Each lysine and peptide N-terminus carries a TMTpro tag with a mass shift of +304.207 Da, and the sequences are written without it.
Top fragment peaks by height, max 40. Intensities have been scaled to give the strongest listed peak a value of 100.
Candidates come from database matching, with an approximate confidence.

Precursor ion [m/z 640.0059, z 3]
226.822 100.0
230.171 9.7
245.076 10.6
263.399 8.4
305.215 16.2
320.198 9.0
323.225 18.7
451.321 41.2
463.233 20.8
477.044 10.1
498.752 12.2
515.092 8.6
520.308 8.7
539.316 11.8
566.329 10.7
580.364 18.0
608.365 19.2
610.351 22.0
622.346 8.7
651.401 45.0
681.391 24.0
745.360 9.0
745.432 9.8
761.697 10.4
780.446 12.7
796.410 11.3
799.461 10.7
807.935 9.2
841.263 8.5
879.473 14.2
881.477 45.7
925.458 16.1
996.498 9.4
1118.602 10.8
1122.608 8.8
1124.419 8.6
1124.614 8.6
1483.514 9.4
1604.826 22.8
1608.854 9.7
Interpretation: YAAAN(deam)EAAAEAEK
Probability correct: 0.99
Alternatives: none
Mods: deamidation on N5
Elemental formula: C71[13C]14H134N16[15N]4O29
Precursor mass error: -0.9 ppm
Backbone bonds with an ion: 10 of 12
Protein match: Polyribonucleotide nucleotidyltransferase (pnp, Q6MMS2)
Protein positions: 265-277
Taxon: Bdellovibrio bacteriovorus
Measured neutral mass: 1916.996 Da
Identified fragments:
- 305.22: intact tag
- 451.32: y(1)
- 539.32: b(2)
- 580.36: y(2)
- 610.35: b(3)
- 651.40: y(3)
- 681.39: b(4)
- 780.45: y(4)
- 796.41: b(5)
- 925.46: b(6)
- 996.50: b(7)
- 1122.61: y(8)

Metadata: Digestion of the proteins employed trypsin. The instrument used was Orbitrap Fusion Lumos.